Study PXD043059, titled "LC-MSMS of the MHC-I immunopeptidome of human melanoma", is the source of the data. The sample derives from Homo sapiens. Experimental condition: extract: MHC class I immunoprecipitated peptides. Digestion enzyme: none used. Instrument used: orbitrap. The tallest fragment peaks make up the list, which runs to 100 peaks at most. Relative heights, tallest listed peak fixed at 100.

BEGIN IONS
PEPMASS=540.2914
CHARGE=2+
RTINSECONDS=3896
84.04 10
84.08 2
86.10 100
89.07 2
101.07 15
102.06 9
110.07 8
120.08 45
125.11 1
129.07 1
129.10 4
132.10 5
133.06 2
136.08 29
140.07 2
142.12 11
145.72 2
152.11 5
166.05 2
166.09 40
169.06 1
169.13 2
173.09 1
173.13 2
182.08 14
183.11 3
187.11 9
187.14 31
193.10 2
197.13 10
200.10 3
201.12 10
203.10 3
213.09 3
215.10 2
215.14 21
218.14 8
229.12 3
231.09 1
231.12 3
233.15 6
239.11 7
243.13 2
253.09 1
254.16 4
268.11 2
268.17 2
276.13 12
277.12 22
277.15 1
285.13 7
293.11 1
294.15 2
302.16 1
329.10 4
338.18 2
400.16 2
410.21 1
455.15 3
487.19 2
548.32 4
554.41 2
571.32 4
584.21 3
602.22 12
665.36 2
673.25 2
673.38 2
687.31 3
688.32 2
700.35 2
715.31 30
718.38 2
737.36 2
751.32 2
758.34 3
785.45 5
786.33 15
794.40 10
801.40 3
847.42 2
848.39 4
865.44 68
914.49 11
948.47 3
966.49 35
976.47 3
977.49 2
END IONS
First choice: LTAERITEF
Estimated confidence: 99%
Chemical formula: C48H78N12O16 | Calculated mass: 1078.5659 Da | From protein: Protein disulfide-isomerase (P4HB, P07237) | Protein positions: 334-342 | Neutral mass: 1078.568 Da
Fragment ions: Imm-E-H2O (84.04); Imm-L/I (86.10); Imm-E (102.06); Imm-F (120.08); y1+ (166.09); int(TA) (173.09); a2+ (187.14); b2-H2O+ (197.13); b2+ (215.14); b3-H2O+ (268.17); y2-H2O+ (277.12); b5+ (571.32); y5+ (665.36); b7+ (785.45); y6+ (794.40); y7+ (865.44); b8+ (914.49); y8+ (966.49)
Likely co-fragmented peptide: FHDSDLAQF, 2+, precursor 540.24. Ions: b2+ (285.13); b3+ (400.16); b4+ (487.19); b5+ (602.22); b6+ (715.31)